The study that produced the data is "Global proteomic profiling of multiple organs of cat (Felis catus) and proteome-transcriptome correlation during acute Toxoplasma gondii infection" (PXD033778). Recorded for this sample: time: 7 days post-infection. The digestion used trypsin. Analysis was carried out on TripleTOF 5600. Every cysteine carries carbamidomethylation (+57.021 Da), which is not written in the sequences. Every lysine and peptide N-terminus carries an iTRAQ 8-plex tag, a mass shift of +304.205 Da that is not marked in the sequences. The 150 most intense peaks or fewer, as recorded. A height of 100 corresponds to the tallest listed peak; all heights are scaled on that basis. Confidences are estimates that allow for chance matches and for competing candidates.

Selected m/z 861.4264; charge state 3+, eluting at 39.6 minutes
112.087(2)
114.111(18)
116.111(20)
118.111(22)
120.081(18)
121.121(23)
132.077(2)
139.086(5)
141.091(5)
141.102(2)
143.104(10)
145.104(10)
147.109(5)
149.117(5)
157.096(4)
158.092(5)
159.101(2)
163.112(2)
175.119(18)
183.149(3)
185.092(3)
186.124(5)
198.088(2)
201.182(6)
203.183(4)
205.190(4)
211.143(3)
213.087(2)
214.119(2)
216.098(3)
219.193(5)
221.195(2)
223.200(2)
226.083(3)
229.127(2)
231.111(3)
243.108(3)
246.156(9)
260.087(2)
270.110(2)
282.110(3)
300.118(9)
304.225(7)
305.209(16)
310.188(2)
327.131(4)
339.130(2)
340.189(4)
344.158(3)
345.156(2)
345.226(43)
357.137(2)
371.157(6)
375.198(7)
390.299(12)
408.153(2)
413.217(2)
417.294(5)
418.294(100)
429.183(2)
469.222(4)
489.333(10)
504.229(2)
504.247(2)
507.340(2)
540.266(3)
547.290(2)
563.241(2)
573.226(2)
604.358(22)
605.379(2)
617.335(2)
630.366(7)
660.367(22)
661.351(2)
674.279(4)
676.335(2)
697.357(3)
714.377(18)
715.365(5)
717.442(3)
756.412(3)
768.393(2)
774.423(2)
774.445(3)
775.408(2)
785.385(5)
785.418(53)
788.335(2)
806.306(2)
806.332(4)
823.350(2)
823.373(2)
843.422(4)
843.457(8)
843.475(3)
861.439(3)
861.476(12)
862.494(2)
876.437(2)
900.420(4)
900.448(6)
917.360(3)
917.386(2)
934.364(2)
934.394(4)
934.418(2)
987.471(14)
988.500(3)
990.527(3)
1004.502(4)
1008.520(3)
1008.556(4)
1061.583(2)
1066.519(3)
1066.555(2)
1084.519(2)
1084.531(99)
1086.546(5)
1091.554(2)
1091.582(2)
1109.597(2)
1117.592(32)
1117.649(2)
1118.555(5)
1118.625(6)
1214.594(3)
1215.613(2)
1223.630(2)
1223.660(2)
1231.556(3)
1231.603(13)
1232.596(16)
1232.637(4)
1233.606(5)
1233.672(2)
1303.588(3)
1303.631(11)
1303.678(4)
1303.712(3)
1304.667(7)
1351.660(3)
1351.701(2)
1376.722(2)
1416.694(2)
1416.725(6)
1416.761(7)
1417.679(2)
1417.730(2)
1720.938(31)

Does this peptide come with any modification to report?
None.

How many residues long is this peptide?
21 residues long.

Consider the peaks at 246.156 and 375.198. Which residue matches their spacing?
gap=129.042; residue=glutamate (E); residue mass=129.043

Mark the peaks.
ion	m/z
y_1	175.119
y_2	246.156
y_3	375.198
y_4	504.247
y_5	617.335
y_6	714.377
y_7	785.418
y_8	900.448
y_9	987.471
y_10	1084.531
y_11	1231.603
b_1	418.294
b_3	630.366
b_5	774.423
b_7	1008.520
b_8	1109.597
b_9	1223.630
b_10	1351.660
y_1-NH3	158.092
y_2-NH3	229.127
y_6-NH3	697.357
y_7-NH3	768.393
y_10-H2O	1066.519
b_5-H2O	756.412
b_6-H2O	843.457
b_7-H2O	990.527
b_8-H2O	1091.582
a_1	390.299
internal PS-CO	157.096
internal PL-CO	183.149
internal PS	185.092
internal TN-H2O	198.088
internal PL	211.143
internal PD	213.087
internal TN	216.098
internal NQ	243.108
internal DGS	260.087
internal PDG	270.110
internal PSD-H2O	282.110
internal PSD	300.118
internal PLE	340.189
internal TNQ	344.158
internal PDGS	357.137
internal PSDA	371.157
internal PLEEA	540.266
Imm-R-NH3	112.087
tag reporter	114.111
tag reporter	116.111
tag reporter	118.111
tag reporter	121.121
y_11 isotope	1232.596
y_11 2nd isotope	1233.606

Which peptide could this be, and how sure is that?
LPDGSSFTNQFPSDAPLEEAR
How sure: 0.99

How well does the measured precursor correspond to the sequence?
Calc. m/z 861.4274, error -1.1 ppm.

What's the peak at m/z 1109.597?
The peak at m/z 1109.597 is b_8: the first 8 residues (LPDGSSFT), charge 1+.

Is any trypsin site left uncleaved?
No missed sites.